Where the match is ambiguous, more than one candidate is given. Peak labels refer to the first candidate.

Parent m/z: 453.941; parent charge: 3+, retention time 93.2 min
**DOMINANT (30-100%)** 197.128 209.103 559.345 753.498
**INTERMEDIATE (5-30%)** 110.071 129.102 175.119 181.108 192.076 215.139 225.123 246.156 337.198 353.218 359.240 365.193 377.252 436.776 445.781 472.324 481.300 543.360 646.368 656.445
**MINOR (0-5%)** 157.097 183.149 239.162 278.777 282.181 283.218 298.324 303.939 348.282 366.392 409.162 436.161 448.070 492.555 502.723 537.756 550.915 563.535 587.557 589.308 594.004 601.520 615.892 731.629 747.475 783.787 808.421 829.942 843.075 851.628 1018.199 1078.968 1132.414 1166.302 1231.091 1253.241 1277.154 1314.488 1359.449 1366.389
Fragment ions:
m/z 175.119: y1
m/z 246.156: y2
m/z 359.240: y3
m/z 472.324: y4
m/z 543.360: y5
m/z 656.445: y6
m/z 753.498: y7
m/z 377.252: y7++
m/z 445.781: y8++
m/z 481.300: y9++
m/z 559.345: y11++
m/z 615.892: y12++
m/z 225.123: b2-H2O
m/z 589.308: b6-H2O
m/z 215.139: a2
m/z 129.102: int(GV-CO)
m/z 157.097: int(GV)
m/z 181.108: int(AH-CO)
m/z 209.103: int(AH)
m/z 282.181: int(PLA)
m/z 365.193: int(GVAH)
m/z 110.071: immonium H
Suggested sequence: ELGVAHPLALLAR
Match confidence: firm
PTMs: none
Calculated mass: 1358.8034 Da
Matched intensity: 63%
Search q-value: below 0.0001
Organism: Chlamydomonas reinhardtii
Measured neutral mass: 1358.801 Da

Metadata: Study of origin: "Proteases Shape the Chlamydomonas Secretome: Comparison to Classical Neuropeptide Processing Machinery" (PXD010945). The analysed material came from Chlamydomonas reinhardtii. Experimental condition: material: soluble secretome of mating gametes; extract: SDS-PAGE gel slice, tryptic digest. Protease used: trypsin. The experiment used Orbitrap Fusion as its mass spectrometer.